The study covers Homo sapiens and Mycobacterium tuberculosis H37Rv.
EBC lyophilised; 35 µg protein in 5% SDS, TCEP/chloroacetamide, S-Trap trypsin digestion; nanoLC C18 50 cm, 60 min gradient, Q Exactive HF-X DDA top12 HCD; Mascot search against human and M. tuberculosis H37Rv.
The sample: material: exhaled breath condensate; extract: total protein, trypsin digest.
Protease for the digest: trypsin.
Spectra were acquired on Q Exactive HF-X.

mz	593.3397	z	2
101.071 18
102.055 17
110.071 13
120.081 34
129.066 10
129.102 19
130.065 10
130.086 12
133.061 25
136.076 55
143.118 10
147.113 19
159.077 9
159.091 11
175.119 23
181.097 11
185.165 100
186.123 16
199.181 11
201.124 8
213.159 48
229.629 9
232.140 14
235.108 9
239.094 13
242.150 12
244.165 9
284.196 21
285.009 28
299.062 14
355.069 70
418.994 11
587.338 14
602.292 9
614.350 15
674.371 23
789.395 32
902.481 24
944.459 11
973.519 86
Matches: {"IVALDSPTELK": "very high"}
Elemental formula: C53H92N12O18
Calculated mass: 1184.6653 Da
Explained intensity: 46%
Bonds covered: 6 of 10
Measured neutral mass: 1184.665 Da
Fragment ions: 102.055 -> imm. E, 129.102 -> y1-18, 130.086 -> y1-17, 147.113 -> y1, 185.165 -> a2, 213.159 -> b2, 284.196 -> b3, 587.338 -> y5, 674.371 -> y6, 789.395 -> y7, 902.481 -> y8, 973.519 -> y9